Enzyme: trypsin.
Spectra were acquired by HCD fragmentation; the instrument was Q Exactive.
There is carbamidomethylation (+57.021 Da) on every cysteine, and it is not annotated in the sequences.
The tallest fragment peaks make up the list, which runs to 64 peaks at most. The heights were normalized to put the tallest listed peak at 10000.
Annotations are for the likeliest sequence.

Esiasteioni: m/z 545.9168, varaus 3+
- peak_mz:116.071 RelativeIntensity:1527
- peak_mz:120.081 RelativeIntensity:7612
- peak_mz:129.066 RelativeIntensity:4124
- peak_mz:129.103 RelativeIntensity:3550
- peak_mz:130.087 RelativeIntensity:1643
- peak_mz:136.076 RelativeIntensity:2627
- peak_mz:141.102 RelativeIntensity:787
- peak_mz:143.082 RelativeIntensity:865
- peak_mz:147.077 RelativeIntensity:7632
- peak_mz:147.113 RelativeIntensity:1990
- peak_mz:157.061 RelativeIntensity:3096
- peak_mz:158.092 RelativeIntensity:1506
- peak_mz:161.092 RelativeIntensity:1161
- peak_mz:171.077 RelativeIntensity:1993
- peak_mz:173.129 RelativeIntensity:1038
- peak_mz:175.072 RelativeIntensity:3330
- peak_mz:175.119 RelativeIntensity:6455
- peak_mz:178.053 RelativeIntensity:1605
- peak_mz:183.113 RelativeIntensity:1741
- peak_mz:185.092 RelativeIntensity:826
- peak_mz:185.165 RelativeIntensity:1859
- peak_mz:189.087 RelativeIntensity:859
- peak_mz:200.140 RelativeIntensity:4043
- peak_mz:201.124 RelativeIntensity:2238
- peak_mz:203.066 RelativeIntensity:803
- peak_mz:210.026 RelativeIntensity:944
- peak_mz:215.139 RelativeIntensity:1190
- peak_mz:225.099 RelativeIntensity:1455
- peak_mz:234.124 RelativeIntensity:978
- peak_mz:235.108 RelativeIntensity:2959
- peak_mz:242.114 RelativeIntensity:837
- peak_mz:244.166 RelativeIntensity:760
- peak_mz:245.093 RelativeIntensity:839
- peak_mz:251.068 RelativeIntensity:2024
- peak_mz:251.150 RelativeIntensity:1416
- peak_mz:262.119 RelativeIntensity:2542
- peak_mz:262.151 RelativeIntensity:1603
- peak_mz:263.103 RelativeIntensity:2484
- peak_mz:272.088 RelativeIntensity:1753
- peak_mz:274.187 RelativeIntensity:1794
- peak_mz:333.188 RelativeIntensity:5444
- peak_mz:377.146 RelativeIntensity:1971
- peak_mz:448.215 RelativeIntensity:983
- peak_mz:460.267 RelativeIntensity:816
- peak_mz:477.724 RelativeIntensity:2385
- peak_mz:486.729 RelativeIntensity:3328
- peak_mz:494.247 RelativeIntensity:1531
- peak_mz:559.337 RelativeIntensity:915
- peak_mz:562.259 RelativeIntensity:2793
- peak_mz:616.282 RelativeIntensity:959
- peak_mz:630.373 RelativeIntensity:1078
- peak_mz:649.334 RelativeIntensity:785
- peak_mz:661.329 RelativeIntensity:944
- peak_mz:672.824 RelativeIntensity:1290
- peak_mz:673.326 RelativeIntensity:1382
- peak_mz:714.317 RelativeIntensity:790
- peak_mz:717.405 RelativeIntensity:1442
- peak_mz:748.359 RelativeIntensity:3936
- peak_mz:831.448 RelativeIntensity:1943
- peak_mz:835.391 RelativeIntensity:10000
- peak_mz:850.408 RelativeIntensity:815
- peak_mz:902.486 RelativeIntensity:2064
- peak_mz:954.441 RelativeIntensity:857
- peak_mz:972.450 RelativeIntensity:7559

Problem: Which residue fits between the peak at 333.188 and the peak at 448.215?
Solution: The spacing comes out at 115.027. That corresponds to aspartate (D), residue mass 115.027.

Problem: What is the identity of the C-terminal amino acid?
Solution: R, that is, arginine.

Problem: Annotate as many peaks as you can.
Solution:
m/z 175.119: y1 +R
m/z 262.151: y2 +S
m/z 333.188: y3 +A
m/z 448.215: y4 +D
m/z 562.259: y5 +N
m/z 661.329: y6 +V
m/z 748.359: y7 +S
m/z 835.391: y8 +S
m/z 972.450: y9 +H
m/z 486.729: y9^2+
m/z 175.072: b2 +SS
m/z 158.092: y1-NH3
m/z 954.441: y9-H2O
m/z 477.724: y9-H2O^2+
m/z 157.061: b2-H2O
m/z 272.088: b3-H2O
m/z 147.077: a2
m/z 203.066: int(SD)
m/z 225.099: int(HS)
m/z 234.124: int(FN-CO)
m/z 235.108: int(DF-CO)
m/z 251.150: int(IH)
m/z 262.119: int(FN)
m/z 263.103: int(DF)
m/z 377.146: int(DFN)
m/z 120.081: F immonium

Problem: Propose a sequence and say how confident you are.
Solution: SSDFNIHSSVNDASR
Reliability: confident

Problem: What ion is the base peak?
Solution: m/z 835.391, ion y8, the last 8 residues (SSVNDASR), charge 1+.